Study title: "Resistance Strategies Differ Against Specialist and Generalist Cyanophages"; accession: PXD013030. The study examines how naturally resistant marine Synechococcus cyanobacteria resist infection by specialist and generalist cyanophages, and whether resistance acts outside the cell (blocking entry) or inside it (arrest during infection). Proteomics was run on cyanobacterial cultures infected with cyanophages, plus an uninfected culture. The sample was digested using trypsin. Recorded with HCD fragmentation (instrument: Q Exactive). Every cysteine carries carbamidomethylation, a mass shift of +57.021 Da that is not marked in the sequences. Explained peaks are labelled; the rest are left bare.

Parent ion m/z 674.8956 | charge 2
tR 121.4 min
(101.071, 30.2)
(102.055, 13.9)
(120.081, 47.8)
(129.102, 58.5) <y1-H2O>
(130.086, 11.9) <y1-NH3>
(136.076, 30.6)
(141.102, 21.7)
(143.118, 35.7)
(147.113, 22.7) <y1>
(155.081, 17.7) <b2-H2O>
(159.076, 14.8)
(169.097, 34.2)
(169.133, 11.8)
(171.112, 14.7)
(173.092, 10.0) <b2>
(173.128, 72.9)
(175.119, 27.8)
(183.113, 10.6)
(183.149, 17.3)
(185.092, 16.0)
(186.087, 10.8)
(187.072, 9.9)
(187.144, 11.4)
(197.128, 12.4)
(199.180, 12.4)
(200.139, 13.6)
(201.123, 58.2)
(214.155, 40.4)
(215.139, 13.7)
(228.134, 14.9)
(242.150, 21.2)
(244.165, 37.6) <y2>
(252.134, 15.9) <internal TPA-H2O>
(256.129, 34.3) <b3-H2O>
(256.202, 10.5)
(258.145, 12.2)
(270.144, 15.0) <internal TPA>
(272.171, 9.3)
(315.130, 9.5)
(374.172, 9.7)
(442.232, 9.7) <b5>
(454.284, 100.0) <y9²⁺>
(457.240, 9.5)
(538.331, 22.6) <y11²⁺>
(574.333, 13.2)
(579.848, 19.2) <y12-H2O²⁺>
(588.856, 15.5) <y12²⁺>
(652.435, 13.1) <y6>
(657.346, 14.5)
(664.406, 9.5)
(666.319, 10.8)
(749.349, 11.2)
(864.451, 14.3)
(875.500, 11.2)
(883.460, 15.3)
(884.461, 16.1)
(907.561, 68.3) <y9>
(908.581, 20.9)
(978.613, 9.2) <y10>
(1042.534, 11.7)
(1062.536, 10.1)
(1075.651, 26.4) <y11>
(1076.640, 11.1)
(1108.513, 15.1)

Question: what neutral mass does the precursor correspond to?
(m/z − 1.00728) × 2 = 1347.777 Da.

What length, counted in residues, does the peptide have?
Length: 14 residues.

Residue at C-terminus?
Residue: lysine (K).

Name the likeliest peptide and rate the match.
ATTPAPSAPVVLPK
ID confidence: 99%